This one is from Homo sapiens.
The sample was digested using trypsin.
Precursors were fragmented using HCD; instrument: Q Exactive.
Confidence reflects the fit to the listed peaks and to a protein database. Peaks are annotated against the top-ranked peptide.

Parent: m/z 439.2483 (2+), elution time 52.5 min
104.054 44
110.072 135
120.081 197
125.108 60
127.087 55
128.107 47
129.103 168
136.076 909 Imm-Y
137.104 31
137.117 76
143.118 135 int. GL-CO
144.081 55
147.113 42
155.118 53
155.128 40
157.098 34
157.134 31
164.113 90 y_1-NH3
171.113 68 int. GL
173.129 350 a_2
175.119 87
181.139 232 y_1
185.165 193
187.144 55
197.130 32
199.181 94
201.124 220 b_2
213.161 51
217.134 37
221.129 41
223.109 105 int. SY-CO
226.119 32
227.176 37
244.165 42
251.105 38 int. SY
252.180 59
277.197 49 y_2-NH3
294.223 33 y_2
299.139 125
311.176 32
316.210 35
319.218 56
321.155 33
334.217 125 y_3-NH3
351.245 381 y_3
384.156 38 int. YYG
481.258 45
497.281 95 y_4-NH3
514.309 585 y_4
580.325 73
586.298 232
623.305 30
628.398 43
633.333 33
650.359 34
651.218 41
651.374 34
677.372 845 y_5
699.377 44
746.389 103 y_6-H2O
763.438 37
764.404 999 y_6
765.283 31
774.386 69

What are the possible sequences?
#1 LSYYGLR(+6.02) (99%)

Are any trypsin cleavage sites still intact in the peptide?
None present.

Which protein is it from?
DNA topoisomerase 2-beta (TOP2B, Q02880), residues 1048 to 1054.

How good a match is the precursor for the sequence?
The calculated value is m/z 439.2473, and the resulting error is +2.2 ppm.